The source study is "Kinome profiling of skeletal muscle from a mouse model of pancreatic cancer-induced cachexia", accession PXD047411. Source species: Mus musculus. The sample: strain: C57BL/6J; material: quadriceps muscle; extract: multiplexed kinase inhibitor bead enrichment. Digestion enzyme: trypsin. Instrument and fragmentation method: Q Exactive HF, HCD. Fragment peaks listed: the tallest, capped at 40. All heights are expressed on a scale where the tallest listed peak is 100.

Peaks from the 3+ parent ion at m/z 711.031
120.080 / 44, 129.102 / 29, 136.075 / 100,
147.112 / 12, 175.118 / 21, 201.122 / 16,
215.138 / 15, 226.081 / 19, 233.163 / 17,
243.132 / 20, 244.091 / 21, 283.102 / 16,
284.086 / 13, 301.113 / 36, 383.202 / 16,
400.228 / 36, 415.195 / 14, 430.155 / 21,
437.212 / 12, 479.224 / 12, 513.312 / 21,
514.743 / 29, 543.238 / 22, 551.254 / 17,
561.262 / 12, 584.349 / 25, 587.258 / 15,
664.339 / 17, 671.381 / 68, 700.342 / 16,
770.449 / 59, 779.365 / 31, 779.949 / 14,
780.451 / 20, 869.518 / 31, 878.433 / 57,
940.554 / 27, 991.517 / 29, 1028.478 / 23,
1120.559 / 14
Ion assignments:
- Imm-Y, 136.075
- y(1), 175.118
- internal-LE-CO, 215.138
- b(2)-NH3, 226.081
- internal-LE, 243.132
- y(3)-NH3, 383.202
- y(3), 400.228
- y(4), 513.312
- y(5), 584.349
- b(5), 587.258
- y(6), 671.381
- b(6), 700.342
- y(7), 770.449
- y(8), 869.518
- y(9), 940.554
- b(9), 1028.478
Peptide: QNC(cam)ALLEQAYAVVSALPQR
Assignment confidence: very high, 99%
Alternative assignments: none found
PTMs: carbamidomethylation on C3
Molecular formula: C92H151N27O29S
Calculated monoisotopic mass: 2130.0892 Da
Bond coverage: 11 of 18
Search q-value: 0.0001
Observed mass: 2130.071 Da
Residues whose order the peaks leave open: Q1-L5, E7-A9, P17-Q18